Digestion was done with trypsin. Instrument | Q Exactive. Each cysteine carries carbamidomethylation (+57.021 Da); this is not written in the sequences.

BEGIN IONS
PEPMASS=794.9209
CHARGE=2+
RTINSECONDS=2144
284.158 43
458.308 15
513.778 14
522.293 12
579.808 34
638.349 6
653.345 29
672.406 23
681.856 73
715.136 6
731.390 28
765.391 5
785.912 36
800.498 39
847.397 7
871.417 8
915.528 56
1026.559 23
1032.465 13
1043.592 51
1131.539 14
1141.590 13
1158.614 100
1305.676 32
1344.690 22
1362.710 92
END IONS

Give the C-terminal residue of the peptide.
Arginine (R).

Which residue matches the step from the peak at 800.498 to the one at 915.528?
The spacing comes out at 115.030. That corresponds to aspartate (D), residue mass 115.027.

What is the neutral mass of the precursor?
Taking the proton mass 1.00728 off the m/z and then multiplying by 2 gives 1587.827 Da.

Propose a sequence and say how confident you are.
(+27.99)-VVGFDQDKDVAVLR [90%]

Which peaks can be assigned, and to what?
458.308 (y4), 672.406 (y6), 800.498 (y7), 915.528 (y8), 1043.592 (y9), 522.293 (y9²⁺), 1158.614 (y10), 579.808 (y10²⁺), 1305.676 (y11), 653.345 (y11²⁺), 1362.710 (y12), 681.856 (y12²⁺), 731.390 (y13²⁺), 284.158 (b3), 1032.465 (b9), 1131.539 (b10), 1026.559 (y9-NH3), 513.778 (y9-NH3²⁺), 1141.590 (y10-NH3), 1344.690 (y12-H2O), 785.912 (precursor-H2O²⁺)

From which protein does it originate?
Protease Do-like 1, chloroplastic (DEGP1, O22609), residues 195 to 208; the same sequence is also encoded elsewhere (other genes: 1).